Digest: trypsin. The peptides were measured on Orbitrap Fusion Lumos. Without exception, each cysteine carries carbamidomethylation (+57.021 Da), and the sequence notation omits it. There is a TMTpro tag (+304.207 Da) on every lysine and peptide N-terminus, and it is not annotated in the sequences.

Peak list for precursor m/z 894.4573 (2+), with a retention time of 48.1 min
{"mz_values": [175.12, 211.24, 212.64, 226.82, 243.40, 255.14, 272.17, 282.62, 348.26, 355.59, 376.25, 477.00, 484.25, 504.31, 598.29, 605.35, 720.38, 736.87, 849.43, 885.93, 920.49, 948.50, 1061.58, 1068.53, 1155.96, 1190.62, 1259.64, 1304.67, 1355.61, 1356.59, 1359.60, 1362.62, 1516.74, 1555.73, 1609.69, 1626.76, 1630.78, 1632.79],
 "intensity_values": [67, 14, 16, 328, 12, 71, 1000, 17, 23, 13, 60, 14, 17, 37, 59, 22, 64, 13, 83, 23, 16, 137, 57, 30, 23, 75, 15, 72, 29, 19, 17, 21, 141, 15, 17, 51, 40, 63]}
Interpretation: AQTDEVLENPDPR
Certainty: confident, 99%
Modifications: only the fixed ones; Chemical formula: C69[13C]7H123N19[15N]2O28; Calculated mass: 1786.9022 Da; Matched intensity: 72%; Cleavages seen: 11 of 12; Measured neutral mass: 1786.900 Da; Order taken from the database: P10-D11
Identified fragments:
y(1) +R	175.12
y(2) +P	272.17
y(4) +PD	484.25
y(5) +N	598.29
y(9)	1068.53
b(1) +A	376.25
b(2) +Q	504.31
b(3) +T	605.35
b(4) +D	720.38
b(5) +E	849.43
b(6) +V	948.50
b(7) +L	1061.58
b(8) +E	1190.62
b(9) +N	1304.67
b(11) +PD	1516.74
y(2)-17	255.14
a(1)	348.26